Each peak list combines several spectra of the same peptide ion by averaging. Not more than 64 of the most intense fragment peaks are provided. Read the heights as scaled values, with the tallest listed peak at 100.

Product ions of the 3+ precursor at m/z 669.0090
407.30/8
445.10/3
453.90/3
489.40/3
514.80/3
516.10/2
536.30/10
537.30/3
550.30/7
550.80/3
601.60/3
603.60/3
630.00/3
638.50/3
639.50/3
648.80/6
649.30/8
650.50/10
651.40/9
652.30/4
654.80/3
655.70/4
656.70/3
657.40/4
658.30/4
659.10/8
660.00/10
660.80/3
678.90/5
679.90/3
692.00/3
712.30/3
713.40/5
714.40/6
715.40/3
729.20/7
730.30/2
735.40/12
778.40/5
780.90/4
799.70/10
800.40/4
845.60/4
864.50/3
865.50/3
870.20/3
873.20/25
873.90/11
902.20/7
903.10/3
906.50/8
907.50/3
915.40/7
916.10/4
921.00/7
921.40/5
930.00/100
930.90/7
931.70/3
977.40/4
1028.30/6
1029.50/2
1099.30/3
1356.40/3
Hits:
1. SDLEANVDALAQEIEFLK (prob. 0.99)
Mods: none
Calculated monoisotopic mass: 2004.0052 Da
Cleavages seen: 11 of 17
Stretches of unproven order: S1-L3, A5-A9
Annotation:
ion	m/z
y(3)	407.30
b(4)	445.10
b(10)++	514.80
y(4)	536.30
y(4) isotope	537.30
b(11)++	550.30
y(5)	649.30
b(7)-NH3	712.30
b(14)++	735.40
y(6)	778.40
y(14)++	780.90
b(15)++	799.70
y(15)++	845.60
b(16)++	873.20
y(7)	906.50
y(7) isotope	907.50
b(9)	915.40
b(17)++	930.00

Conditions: The sample was obtained from Rattus norvegicus. Fragmentation: CID. MS2 resolution: low (0.5 m/z tolerance).